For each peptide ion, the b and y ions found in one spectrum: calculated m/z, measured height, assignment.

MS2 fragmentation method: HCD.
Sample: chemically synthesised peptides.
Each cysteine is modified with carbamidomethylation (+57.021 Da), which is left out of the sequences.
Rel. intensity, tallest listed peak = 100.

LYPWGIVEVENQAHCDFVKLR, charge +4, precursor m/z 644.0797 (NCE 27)
175.119	5	y1
277.155	16	b2
331.721	5	y5(2+)
416.298	3	y3
463.235	3	y11(3+)
506.249	2	y12(3+)
537.779	7	y8(2+)
539.272	8	y13(3+)
573.298	10	y9(2+)
615.309	13	y15(3+)
637.327	3	y10(2+)
653.004	2	y16(3+)
672.011	10	y17(3+)
694.349	16	y11(2+)
734.037	10	y18(3+)
758.870	21	y12(2+)
766.388	100	y19(3+)
808.404	16	y13(2+)
820.742	3	y20(3+)
872.925	28	y14(2+)
922.460	30	y15(2+)
937.492	3	y7
979.002	5	y16(2+)
1007.512	30	y17(2+)
1074.551	3	y8
1100.552	5	y18(2+)

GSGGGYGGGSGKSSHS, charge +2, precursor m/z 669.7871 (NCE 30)
145.061	4	b2
202.082	7	b3
243.109	23	y2
259.104	10	b4
316.125	13	b5
417.173	15	y4
430.696	19	y10(2+)
479.188	7	b6
512.228	22	y11(2+)
540.739	14	y12(2+)
569.250	20	y13(2+)
597.760	45	y14(2+)
602.289	13	y6
617.266	33	b15(2+)
641.276	21	y15(2+)
689.321	11	y7
746.343	15	y8
803.364	33	y9
860.386	100	y10
1023.449	17	y11
1080.470	9	y12
1096.465	8	b14
1194.513	10	y14

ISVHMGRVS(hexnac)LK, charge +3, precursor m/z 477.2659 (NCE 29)
147.113	45	y1
201.123	77	b2
437.251	44	b4
440.745	8	b8(2+)
550.308	12	y3
565.803	51	y8(2+)
568.291	13	b5
615.337	46	y9(2+)
658.853	100	y10(2+)

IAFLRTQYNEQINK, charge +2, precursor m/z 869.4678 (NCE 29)
147.113	28	y1
185.128	19	b2
261.156	100	y2
332.197	13	b3
374.240	35	y3
502.298	17	y4
554.301	4	b9(2+)
601.382	12	b5
618.822	28	b10(2+)
631.341	5	y5
682.852	23	b11(2+)
745.384	9	y6
777.407	11	y12(2+)
812.926	4	y13(2+)
830.488	20	b7
908.447	5	y7
993.552	22	b8
1107.595	21	b9
1236.637	44	b10
1364.696	52	b11
1477.780	34	b12
1591.823	9	b13

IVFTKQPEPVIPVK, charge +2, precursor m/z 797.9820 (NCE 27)
147.113	14	y1
213.160	14	b2
343.234	100	y3
360.228	7	b3
456.318	9	y4
461.276	15	b4
567.848	2	y10(2+)
589.371	17	b5
618.372	8	y11(2+)
652.439	14	y6
691.906	40	y12(2+)
717.429	48	b6
741.440	3	y13(2+)
878.535	74	y8
943.525	9	b8
1006.593	25	y9
1040.578	4	b9
1134.688	10	y10
1139.646	4	b10
1235.736	10	y11
1252.730	42	b11
1382.804	3	y12

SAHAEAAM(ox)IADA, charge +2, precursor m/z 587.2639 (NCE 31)
159.076	4	b2
205.082	26	y2
276.119	6	y3
296.135	3	b3
319.648	5	b7(2+)
367.172	3	b4
389.203	2	y4
393.166	84	b8(2+)
449.708	17	b9(2+)
485.227	4	b10(2+)
496.215	7	b5
567.252	9	b6
638.289	37	b7
785.325	100	b8
898.409	21	b9
969.446	7	b10

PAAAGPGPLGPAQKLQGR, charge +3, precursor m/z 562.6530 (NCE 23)
169.097	25	b2
240.134	23	b3
311.171	22	b4
360.199	2	y3
368.193	14	b5
449.267	5	y8(2+)
473.283	5	y4
477.778	6	y9(2+)
522.267	5	b7
582.846	7	y11(2+)
601.378	3	y5
611.357	4	y12(2+)
659.883	66	y13(2+)
688.394	74	y14(2+)
723.912	41	y15(2+)
732.404	3	b9
759.431	100	y16(2+)
789.425	4	b10
794.950	38	y17(2+)
800.474	2	y7
897.526	5	y8
954.548	4	y9

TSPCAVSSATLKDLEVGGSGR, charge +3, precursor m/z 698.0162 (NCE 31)
175.119	16	y1
189.087	42	b2
232.140	4	y2
319.172	4	y3
376.194	11	y4
433.215	68	y5
509.270	19	y10(2+)
532.284	68	y6
616.336	14	y12(2+)
651.854	12	y13(2+)
661.326	58	y7
695.370	16	y14(2+)
738.886	88	y15(2+)
774.410	51	y8
788.420	58	y16(2+)
823.939	98	y17(2+)
858.927	4	b17(2+)
887.438	7	b18(2+)
889.437	100	y9
903.954	75	y18(2+)
952.481	77	y19(2+)
1017.532	42	y10
1130.616	16	y11
1231.664	18	y12
1302.701	9	y13
1389.733	9	y14
1476.765	23	y15
1575.834	5	y16

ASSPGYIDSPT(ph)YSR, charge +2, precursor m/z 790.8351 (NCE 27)
159.076	1	b2
175.119	2	y1
262.151	6	y2
400.183	2	b5
425.214	6	y3
563.246	5	b6
668.284	100	y11(2+)
676.330	5	b7
703.281	16	y5
711.800	28	y12(2+)
755.317	2	y13(2+)
791.357	48	b8
905.340	27	y7
1018.424	25	y8
1181.487	7	y9
1238.509	9	y10
1335.562	10	y11

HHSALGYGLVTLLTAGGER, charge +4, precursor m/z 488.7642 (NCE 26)
175.119	4	y1
217.101	1	b4(2+)
245.124	3	y5(2+)
273.643	3	b5(2+)
275.125	4	b2
295.648	5	y6(2+)
302.154	7	b6(2+)
352.190	2	y7(2+)
361.183	7	y3
379.533	3	b11(3+)
383.685	7	b7(2+)
412.196	18	b8(2+)
418.204	53	y4
433.194	11	b4
468.738	19	b9(2+)
489.242	100	y5
518.272	16	b10(2+)
546.278	10	b5
568.796	26	b11(2+)
590.289	61	y6
603.300	18	b6
625.338	6	b12(2+)
681.880	4	b13(2+)
703.373	20	y7
732.404	2	b14(2+)
766.363	6	b7
816.457	4	y8
823.385	17	b8
917.505	5	y9
936.469	10	b9
1035.537	3	b10
1136.585	2	b11

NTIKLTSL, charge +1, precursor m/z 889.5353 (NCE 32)
216.098	97	b2
219.134	14	y2
320.182	16	y3
329.182	100	b3
433.266	17	y4
457.277	64	b4
570.361	58	b5
671.409	45	b6
758.441	40	b7